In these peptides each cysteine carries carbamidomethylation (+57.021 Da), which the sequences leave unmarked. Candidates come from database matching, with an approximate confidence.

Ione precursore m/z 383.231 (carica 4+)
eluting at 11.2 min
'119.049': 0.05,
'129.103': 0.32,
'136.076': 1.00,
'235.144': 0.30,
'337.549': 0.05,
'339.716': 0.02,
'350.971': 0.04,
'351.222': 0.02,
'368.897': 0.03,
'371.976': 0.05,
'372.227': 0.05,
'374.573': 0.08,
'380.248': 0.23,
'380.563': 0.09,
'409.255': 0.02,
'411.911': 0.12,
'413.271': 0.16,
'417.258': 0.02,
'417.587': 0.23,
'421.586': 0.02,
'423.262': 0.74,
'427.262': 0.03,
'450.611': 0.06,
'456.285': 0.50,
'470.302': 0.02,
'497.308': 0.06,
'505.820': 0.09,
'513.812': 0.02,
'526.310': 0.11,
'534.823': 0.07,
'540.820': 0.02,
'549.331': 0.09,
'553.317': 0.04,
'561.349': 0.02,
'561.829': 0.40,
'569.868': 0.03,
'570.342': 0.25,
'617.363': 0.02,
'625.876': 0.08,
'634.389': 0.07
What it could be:
1) YVKAGKRIPRRGE	90%
Mods: none | Calculated monoisotopic mass: 1528.8950 Da | Share of listed intensity explained: 65% | Neutral mass: 1528.895 Da | Order not shown by the fragments: G5-E13
Fragment annotation:
'119.049': 0.05 "unassigned",
'129.103': 0.32 "unassigned",
'136.076': 1.00 "imm(Y)",
'235.144': 0.30 "a2",
'337.549': 0.05 "unassigned",
'339.716': 0.02 "unassigned",
'350.971': 0.04 "unassigned",
'351.222': 0.02 "unassigned",
'368.897': 0.03 "unassigned",
'371.976': 0.05 "unassigned",
'372.227': 0.05 "unassigned",
'374.573': 0.08 "unassigned",
'380.248': 0.23 "unassigned",
'380.563': 0.09 "y10+++",
'409.255': 0.02 "unassigned",
'411.911': 0.12 "unassigned",
'413.271': 0.16 "unassigned",
'417.258': 0.02 "unassigned",
'417.587': 0.23 "unassigned",
'421.586': 0.02 "unassigned",
'423.262': 0.74 "y11+++",
'427.262': 0.03 "unassigned",
'450.611': 0.06 "unassigned",
'456.285': 0.50 "y12+++",
'470.302': 0.02 "unassigned",
'497.308': 0.06 "y8-H2O++",
'505.820': 0.09 "unassigned",
'513.812': 0.02 "unassigned",
'526.310': 0.11 "y9-NH3++",
'534.823': 0.07 "y9++",
'540.820': 0.02 "unassigned",
'549.331': 0.09 "unassigned",
'553.317': 0.04 "unassigned",
'561.349': 0.02 "unassigned",
'561.829': 0.40 "y10-NH3++",
'569.868': 0.03 "unassigned",
'570.342': 0.25 "y10++",
'617.363': 0.02 "unassigned",
'625.876': 0.08 "y11-NH3++",
'634.389': 0.07 "y11++"

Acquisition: Source organism: Homo sapiens. The study examines how ACAD10 and ACAD11 metabolize 4-hydroxy fatty acids and how ACAD10 is internally cleaved during maturation. This dataset contains proteomic analysis of HA-tagged ACAD10 pulled down from HepG2 cells, used to map the internal cleavage site of ACAD10 by searching with trypsin or GluC (semi-specific) digestion settings. HA/SBP-tagged ACAD10 affinity-purified from HepG2 lysate with anti-HA or streptavidin beads; S-Trap digestion with trypsin/LysC; nano-LC reversed-phase C18 gradient; Orbitrap Fusion Lumos DDA with HCD, Orbitrap MS1/MS2; Proteome Discoverer Sequest search. Protease: Glu-C. Acquired on Orbitrap Fusion Lumos with HCD.